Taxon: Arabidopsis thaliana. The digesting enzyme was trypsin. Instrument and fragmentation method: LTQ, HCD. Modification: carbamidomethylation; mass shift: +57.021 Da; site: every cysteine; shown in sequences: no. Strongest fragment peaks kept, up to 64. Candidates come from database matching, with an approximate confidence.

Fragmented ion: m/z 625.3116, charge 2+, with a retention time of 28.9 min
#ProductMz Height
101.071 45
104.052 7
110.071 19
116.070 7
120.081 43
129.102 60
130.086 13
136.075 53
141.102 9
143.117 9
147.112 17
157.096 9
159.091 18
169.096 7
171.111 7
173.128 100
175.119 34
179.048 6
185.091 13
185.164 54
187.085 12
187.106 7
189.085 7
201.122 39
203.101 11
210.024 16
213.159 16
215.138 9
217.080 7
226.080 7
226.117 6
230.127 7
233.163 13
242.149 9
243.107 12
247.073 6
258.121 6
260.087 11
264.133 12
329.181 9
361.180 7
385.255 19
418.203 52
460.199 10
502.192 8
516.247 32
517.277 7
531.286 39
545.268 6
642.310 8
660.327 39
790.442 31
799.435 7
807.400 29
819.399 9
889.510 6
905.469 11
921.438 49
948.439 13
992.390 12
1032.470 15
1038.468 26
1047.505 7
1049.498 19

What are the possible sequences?
1) SLQNFEIGGER (very strong)

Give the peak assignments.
{"immonium Q": 101.07, "immonium F": 120.08, "internal IG-CO": 143.12, "internal IG": 171.11, "a2+": 173.13, "y1+": 175.12, "b2+": 201.12, "internal LQ": 242.15, "internal QN": 243.11, "b3+": 329.18, "y3+": 361.18, "y4+": 418.20, "y9-H2O++": 516.25, "y5+": 531.29, "y6+": 660.33, "y7+": 807.40, "y8+": 921.44, "y9-NH3+": 1032.47, "y9+": 1049.50}

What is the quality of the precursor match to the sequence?
Calc. m/z 625.3122, error -1.0 ppm.

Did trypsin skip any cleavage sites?
None present.

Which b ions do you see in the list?
b2 and b3.